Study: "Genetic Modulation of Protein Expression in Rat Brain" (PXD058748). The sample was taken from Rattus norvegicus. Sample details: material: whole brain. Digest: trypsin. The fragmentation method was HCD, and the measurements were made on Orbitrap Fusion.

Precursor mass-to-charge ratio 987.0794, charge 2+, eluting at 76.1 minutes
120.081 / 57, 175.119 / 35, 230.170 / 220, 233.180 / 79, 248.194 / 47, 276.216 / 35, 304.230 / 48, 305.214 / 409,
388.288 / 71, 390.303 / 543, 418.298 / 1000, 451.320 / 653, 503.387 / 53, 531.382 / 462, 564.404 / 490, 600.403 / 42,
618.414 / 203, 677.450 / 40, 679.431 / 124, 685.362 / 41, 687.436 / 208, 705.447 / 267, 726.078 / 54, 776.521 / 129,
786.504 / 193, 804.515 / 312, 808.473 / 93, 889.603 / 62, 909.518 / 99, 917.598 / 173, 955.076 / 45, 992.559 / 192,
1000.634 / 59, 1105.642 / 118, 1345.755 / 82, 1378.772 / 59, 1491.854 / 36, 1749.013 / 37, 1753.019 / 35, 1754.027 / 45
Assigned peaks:
y(1)	451.320
y(2)	564.404
y(3)	679.431
y(4)	808.473
y(5)	909.518
b(1)	418.298
b(2)	531.382
b(3)	618.414
b(4)	705.447
b(5)	804.515
b(6)	917.598
y(6)-CH4SO	992.559
y(7)-CH4SO	1105.642
y(10)-CH4SO	1378.772
y(11)-CH4SO	1491.854
b(3)-H2O	600.403
b(4)-H2O	687.436
b(5)-H2O	786.504
b(7)-CH4SO	1000.634
b(10)-CH4SO	1345.755
a(1)	390.303
a(2)	503.387
a(4)	677.450
a(5)	776.521
a(6)	889.603
precursor-CH4SO++	955.076
tag ion	305.214
Ranked matches:
1) [TMTpro]-IISSVIM[Oxidation]TEDIK[TMTpro], firm, 99%
Chemical formula: C75[13C]14H155N15[15N]4O27S | Matched intensity: 88% | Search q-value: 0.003 | Residues whose order the peaks leave open: none